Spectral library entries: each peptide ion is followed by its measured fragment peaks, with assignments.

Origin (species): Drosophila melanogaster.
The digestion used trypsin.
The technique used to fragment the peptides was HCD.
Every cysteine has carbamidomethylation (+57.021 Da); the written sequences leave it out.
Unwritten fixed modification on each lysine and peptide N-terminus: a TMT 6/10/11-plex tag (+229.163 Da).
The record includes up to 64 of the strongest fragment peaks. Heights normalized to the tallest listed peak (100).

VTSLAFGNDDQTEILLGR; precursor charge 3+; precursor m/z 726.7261
m/z:110.071; i:23
m/z:115.087; i:6
m/z:116.071; i:4
m/z:120.081; i:100; ion:imm. F
m/z:136.076; i:24
m/z:147.113; i:9
m/z:158.092; i:8; ion:y1-NH3
m/z:159.092; i:5
m/z:169.134; i:4
m/z:172.072; i:5; ion:internal GN
m/z:173.092; i:4
m/z:175.119; i:26; ion:y1
m/z:197.129; i:4
m/z:198.088; i:4
m/z:199.181; i:6; ion:internal IL-CO
m/z:201.087; i:8
m/z:201.124; i:4; ion:internal SL
m/z:212.103; i:5
m/z:213.087; i:5; ion:internal TE-H2O
m/z:215.114; i:8; ion:y2-NH3
m/z:215.139; i:6; ion:internal EI-CO
m/z:221.129; i:4
m/z:227.103; i:4
m/z:227.176; i:5; ion:internal IL
m/z:230.077; i:4; ion:internal ND
m/z:230.170; i:32; ion:cleaved tag
m/z:231.098; i:7; ion:internal TE
m/z:232.141; i:23; ion:y2
m/z:243.134; i:5; ion:internal EI
m/z:244.093; i:7; ion:internal DQ
m/z:248.181; i:6
m/z:301.244; i:6; ion:a1
m/z:328.199; i:4; ion:y3-NH3
m/z:329.239; i:12; ion:b1
m/z:345.225; i:14; ion:y3
m/z:376.277; i:6
m/z:430.287; i:11; ion:b2
m/z:457.299; i:4
m/z:458.309; i:19; ion:y4
m/z:489.324; i:4; ion:a3
m/z:499.309; i:9; ion:b3-H2O
m/z:517.319; i:35; ion:b3
m/z:551.755; i:8
m/z:571.394; i:20; ion:y5
m/z:602.409; i:14; ion:a4
m/z:612.393; i:7; ion:b4-H2O
m/z:630.403; i:45; ion:b4
m/z:659.801; i:7
m/z:669.453; i:5
m/z:673.446; i:4; ion:a5
m/z:700.436; i:15; ion:y6
m/z:701.441; i:70; ion:b5
m/z:801.484; i:18; ion:y7
m/z:820.515; i:4; ion:a6
m/z:848.510; i:11; ion:b6
m/z:850.417; i:4
m/z:905.531; i:4; ion:b7
m/z:911.533; i:4; ion:y8-H2O
m/z:912.517; i:6; ion:y8-NH3
m/z:929.545; i:6; ion:y8
m/z:992.526; i:5
m/z:1044.570; i:4; ion:y9
m/z:1159.599; i:5; ion:y10
m/z:1330.659; i:4; ion:y12
Match probability: 99%